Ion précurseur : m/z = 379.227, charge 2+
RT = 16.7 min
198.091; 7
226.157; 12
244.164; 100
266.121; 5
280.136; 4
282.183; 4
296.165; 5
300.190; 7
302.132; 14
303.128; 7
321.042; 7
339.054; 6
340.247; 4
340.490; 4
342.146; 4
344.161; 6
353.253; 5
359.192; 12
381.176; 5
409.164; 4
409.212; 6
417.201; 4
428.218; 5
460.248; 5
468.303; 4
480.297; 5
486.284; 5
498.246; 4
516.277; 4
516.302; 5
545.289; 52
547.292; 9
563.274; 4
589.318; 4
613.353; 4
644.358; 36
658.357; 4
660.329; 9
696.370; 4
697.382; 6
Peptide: IVSVDPK (very strong)
Cleavages seen: 5 of 6; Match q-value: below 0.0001; Species: Caulobacter vibrioides; Neutral mass: 756.439 Da
Fragment ions: 244.16 y2 | 359.19 y3 | 545.29 y5 | 644.36 y6 | 300.19 b3 | 282.18 b3-H2O | 302.13 SVD internal

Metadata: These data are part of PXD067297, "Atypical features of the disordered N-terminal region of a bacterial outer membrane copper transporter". Sample organism: Caulobacter vibrioides NA1000. Experimental condition: strain: NA1000; medium: PYE. For digestion, trypsin was used. Recorded on timsTOF Pro.